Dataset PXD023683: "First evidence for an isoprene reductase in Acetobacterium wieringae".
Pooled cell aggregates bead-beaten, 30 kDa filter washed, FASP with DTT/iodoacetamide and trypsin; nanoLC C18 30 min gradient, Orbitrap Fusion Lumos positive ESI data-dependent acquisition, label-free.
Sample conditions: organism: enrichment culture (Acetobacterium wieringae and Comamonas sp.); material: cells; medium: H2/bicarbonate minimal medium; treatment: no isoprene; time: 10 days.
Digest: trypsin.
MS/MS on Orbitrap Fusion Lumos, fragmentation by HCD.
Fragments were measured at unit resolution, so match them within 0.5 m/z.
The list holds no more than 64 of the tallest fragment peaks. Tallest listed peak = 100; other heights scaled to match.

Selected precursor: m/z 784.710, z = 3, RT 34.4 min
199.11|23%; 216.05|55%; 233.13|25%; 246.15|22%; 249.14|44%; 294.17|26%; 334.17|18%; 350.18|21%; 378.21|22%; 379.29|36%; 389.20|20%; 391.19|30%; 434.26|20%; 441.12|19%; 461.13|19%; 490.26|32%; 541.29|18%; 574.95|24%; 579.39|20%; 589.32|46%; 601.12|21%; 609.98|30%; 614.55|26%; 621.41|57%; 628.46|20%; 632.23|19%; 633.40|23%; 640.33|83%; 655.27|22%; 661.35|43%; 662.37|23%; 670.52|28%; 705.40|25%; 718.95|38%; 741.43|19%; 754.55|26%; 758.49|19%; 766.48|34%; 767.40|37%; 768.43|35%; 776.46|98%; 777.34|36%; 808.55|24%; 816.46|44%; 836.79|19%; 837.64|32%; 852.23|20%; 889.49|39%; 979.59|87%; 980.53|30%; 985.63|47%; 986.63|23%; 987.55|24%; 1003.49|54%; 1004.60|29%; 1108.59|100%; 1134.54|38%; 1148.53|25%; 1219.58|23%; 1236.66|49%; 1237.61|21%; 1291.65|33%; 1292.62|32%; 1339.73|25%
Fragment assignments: y2 +AR 246.15; y6 661.35; y7 +D 776.46; y8 +I 889.49; y9 +N 1003.49; y10 +M 1134.54; y15++ 852.23; y18++ +VTA 987.55; b2 +TN 216.05; b3 +Y 379.29; b5 +VT 579.39; b11++ 609.98; b2-NH3 199.11; b4-NH3 461.13; b6-NH3 633.40; b15-H2O++ 837.64; b6-H2O or y11++ 632.23; y6 M+1 662.37; y7 M+1 777.34; y9 M+1 1004.60
Peptide call: TNYVTAPTIEQMNIDANTEAR
Probability: 99%
Theoretical neutral mass: 2351.1063 Da
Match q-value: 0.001
Peptide ends: one end was not made by the enzyme
Order taken from the database: T1-N2, V4-T5, P7-Q11, A16-E19, A20-R21